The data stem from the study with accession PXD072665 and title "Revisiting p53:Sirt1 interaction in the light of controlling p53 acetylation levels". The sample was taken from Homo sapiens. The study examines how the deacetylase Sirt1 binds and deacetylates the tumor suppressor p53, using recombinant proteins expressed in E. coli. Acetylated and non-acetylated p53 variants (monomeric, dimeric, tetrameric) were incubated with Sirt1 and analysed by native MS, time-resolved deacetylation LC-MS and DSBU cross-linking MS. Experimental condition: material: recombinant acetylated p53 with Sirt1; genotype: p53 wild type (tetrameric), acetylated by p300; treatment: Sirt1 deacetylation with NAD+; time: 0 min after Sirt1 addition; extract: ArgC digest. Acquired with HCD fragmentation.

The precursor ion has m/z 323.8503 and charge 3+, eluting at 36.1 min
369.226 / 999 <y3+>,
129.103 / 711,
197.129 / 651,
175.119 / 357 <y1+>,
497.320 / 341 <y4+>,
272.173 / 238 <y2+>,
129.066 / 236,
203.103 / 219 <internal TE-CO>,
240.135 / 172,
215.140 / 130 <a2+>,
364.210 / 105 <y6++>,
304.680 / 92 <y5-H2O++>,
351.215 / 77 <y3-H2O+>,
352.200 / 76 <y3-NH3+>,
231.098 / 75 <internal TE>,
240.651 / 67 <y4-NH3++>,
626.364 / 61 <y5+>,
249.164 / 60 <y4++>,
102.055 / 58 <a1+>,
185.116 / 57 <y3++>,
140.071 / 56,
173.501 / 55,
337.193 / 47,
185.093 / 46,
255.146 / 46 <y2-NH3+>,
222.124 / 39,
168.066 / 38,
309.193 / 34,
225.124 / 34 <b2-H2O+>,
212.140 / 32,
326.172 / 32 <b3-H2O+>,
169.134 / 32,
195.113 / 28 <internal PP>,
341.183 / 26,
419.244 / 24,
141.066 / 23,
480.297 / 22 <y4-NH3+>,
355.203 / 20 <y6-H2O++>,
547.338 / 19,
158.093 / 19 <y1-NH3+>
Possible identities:
- EITEKPPR - very high, 99%
Mods: none
Elemental formula: C42H72N12O14
Theoretical neutral mass: 968.5291 Da
Precursor error: -0.0 ppm
Intensity explained: 59%
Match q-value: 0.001
Protein match: NAD-dependent protein deacetylase sirtuin-1 (SIRT1, Q96EB6)
Location: 509-516
Organism: Homo sapiens
Peptide ends: one end was not made by the enzyme
Order not fixed by the main ion series: E1-I2